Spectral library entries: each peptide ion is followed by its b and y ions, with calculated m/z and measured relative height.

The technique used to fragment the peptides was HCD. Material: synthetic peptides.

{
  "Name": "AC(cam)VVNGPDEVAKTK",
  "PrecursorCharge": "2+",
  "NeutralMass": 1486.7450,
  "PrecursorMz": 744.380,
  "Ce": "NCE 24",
  "ions": [[147.11, 150, "y1"], [232.08, 629, "b2"], [248.16, 190, "y2"], [331.14, 959, "b3"], [376.26, 70, "y3"], [430.21, 310, "b4"], [447.29, 140, "y4"], [529.78, 80, "y10++"], [544.25, 140, "b5"], [579.31, 310, "y11++"], [628.85, 410, "y12++"], [675.40, 150, "y6"], [708.86, 80, "y13++"], [813.36, 50, "b8"], [887.48, 300, "y8"], [944.50, 789, "y9"], [1058.55, 999, "y10"], [1157.62, 599, "y11"], [1240.60, 50, "b12"], [1256.68, 250, "y12"]]
}

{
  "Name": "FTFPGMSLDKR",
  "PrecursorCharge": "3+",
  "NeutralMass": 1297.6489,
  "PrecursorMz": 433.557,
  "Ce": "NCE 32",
  "ions": [[175.12, 210, "y1"], [249.12, 140, "b2"], [303.21, 629, "y2"], [309.68, 30, "y5++"], [375.20, 40, "y6++"], [403.71, 120, "y7++"], [418.24, 70, "y3"], [452.24, 999, "y8++"], [525.77, 130, "y9++"], [531.32, 60, "y4"], [618.36, 260, "y5"], [749.40, 130, "y6"], [806.42, 500, "y7"], [903.47, 280, "y8"]]
}

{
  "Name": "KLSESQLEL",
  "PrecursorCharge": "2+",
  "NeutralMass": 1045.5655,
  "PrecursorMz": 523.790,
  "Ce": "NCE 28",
  "ions": [[132.10, 579, "y1"], [242.19, 40, "b2"], [261.14, 130, "y2"], [329.22, 20, "b3"], [337.18, 80, "b6++"], [374.23, 40, "y3"], [393.72, 60, "b7++"], [458.26, 110, "b4"], [673.35, 859, "b6"], [786.44, 999, "b7"], [915.48, 809, "b8"]]
}

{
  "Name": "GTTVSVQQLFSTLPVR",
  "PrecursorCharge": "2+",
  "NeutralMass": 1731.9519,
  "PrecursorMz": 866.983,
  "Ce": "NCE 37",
  "ions": [[159.08, 64, "b2"], [175.12, 425, "y1"], [260.12, 149, "b3"], [274.19, 32, "y2"], [359.19, 42, "b4"], [371.24, 999, "y3"], [446.22, 53, "b5"], [484.32, 298, "y4"], [545.29, 21, "b6"], [585.37, 213, "y5"], [672.40, 542, "y6"], [819.47, 680, "y7"], [932.56, 468, "y8"], [1060.61, 500, "y9"], [1188.67, 712, "y10"], [1287.74, 266, "y11"], [1374.77, 574, "y12"], [1473.84, 42, "y13"]]
}

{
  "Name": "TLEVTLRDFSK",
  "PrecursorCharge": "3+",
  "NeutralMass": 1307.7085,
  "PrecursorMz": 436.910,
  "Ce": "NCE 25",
  "ions": [[147.11, 20, "y1"], [215.14, 120, "b2"], [234.14, 20, "y2"], [344.18, 10, "b3"], [381.21, 40, "y3"], [433.74, 40, "y7++"], [483.27, 140, "y8++"], [547.80, 999, "y9++"], [604.34, 190, "y10++"], [765.43, 10, "y6"], [866.47, 50, "y7"]]
}

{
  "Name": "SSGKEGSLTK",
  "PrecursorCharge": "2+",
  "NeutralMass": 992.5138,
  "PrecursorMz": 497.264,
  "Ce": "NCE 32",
  "ions": [[147.11, 999, "y1"], [175.07, 280, "b2"], [248.16, 589, "y2"], [360.19, 100, "b4"], [381.72, 100, "y7++"], [410.23, 500, "y8++"], [453.75, 639, "y9++"], [505.30, 430, "y5"], [633.28, 100, "b7"], [634.34, 839, "y6"], [746.37, 190, "b8"], [762.44, 260, "y7"], [819.46, 529, "y8"], [847.42, 170, "b9"], [906.49, 90, "y9"]]
}

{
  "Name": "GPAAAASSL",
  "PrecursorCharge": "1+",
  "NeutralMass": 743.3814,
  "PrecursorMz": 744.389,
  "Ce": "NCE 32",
  "ions": [[155.08, 130, "b2"], [219.13, 90, "y2"], [226.12, 549, "b3"], [297.16, 709, "b4"], [306.17, 120, "y3"], [368.19, 999, "b5"], [439.23, 639, "b6"], [448.24, 50, "y5"], [519.28, 60, "y6"], [526.26, 240, "b7"], [613.29, 70, "b8"]]
}